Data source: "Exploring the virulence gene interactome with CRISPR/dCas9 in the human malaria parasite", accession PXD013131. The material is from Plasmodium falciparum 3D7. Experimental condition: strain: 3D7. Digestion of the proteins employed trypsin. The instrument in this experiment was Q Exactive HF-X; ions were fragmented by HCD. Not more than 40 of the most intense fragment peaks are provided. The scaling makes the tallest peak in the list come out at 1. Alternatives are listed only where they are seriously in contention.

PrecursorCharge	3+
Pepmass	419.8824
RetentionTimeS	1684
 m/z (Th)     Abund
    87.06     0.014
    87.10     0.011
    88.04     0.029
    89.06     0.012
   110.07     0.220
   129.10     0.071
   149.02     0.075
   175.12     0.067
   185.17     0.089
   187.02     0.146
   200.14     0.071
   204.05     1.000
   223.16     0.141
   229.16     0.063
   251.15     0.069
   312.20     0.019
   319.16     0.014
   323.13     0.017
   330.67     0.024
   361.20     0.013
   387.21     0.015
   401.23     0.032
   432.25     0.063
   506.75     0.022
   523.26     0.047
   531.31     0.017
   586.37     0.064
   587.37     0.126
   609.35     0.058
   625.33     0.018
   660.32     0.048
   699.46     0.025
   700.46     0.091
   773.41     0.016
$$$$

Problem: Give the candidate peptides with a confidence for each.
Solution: NIEQIHNYAR
How sure: 99%

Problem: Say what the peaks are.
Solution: 175.12 y1 | 523.26 y4 | 660.32 y5 | 330.67 y5^2 | 773.41 y6 | 387.21 y6^2 | 506.75 b8^2 | 87.06 a1 | 200.14 a2 | 110.07 Imm-H

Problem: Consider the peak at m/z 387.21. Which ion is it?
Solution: m/z 387.21 is y6^2: the last 6 residues (IHNYAR), charge 2+.

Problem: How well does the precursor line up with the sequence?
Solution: With a calculated m/z of 419.8827, the error comes to -0.6 ppm.

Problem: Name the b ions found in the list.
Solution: b8.